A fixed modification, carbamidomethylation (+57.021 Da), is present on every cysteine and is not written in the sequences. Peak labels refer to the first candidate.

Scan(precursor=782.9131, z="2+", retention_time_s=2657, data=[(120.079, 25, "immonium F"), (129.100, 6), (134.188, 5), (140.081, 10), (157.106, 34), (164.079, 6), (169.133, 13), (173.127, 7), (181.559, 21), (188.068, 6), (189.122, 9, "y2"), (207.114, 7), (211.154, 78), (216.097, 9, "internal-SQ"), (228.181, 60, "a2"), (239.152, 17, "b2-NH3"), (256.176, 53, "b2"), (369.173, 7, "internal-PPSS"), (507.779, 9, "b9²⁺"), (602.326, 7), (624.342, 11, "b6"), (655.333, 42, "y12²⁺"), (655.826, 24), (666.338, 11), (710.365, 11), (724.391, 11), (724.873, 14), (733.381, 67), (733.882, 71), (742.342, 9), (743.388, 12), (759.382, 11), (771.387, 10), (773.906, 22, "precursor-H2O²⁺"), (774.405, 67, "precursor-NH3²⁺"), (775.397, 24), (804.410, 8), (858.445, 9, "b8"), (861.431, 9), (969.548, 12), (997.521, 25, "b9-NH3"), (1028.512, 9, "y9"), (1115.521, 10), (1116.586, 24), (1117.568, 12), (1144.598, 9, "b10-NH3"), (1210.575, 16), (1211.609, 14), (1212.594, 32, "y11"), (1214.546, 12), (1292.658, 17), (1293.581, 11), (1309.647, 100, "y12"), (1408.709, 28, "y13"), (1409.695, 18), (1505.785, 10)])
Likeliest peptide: RVPPSSFSRFSQAV - 0.99
Modified residues: none
Molecular formula: C70H109N21O20
Share of listed intensity explained: 46%
Cleavages seen: 8 of 13
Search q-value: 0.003
Source protein: Opiorphin prepropeptide (OPRPN, Q99935)
Precursor neutral mass: 1563.812 Da

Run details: The sample comes from Homo sapiens. Recorded for this sample: material: tear fluid; extract: endogenous peptides (10 kDa filtrate). There was no protease digestion in this experiment. Precursors were fragmented using HCD; instrument: Orbitrap Eclipse.